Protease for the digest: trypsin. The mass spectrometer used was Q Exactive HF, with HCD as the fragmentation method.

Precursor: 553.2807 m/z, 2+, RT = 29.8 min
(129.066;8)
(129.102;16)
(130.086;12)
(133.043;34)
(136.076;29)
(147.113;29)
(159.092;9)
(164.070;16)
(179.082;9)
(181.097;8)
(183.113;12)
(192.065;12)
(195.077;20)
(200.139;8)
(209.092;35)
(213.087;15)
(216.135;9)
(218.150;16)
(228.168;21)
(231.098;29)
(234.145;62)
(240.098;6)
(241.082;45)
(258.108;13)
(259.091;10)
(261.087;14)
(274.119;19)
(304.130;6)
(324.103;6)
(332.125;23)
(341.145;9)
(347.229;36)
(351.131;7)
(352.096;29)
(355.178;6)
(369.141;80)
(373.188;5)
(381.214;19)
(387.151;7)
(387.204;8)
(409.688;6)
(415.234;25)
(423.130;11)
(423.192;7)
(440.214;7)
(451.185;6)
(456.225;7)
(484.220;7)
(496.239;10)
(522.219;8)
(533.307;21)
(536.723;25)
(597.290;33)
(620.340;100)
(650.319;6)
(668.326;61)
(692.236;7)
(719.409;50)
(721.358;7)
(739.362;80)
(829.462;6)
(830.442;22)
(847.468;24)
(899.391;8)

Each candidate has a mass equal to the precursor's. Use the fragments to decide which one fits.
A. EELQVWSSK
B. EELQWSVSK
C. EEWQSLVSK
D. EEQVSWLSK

(D)
Matched fragment ions of the b and y series: 4 for A, 4 for B, 4 for C and 9 for D.

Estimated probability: 99%
Ion assignments: y1 = 147.113; y2 = 234.145; y3 = 347.229; y4 = 533.307; y5 = 620.340; y6 = 719.409; y7 = 847.468; b2 = 259.091; b3 = 387.151; y1-H2O = 129.102; y1-NH3 = 130.086; y2-H2O = 216.135; y7-H2O = 829.462; y7-NH3 = 830.442; y7-H2O(2+) = 415.234; b2-H2O = 241.082; b3-H2O = 369.141; a2 = 231.098; int EQ-H2O = 240.098; int EQ = 258.108; int SW = 274.119; int VSW-H2O = 355.178; int VSW = 373.188; int SWL = 387.204; immonium W = 159.092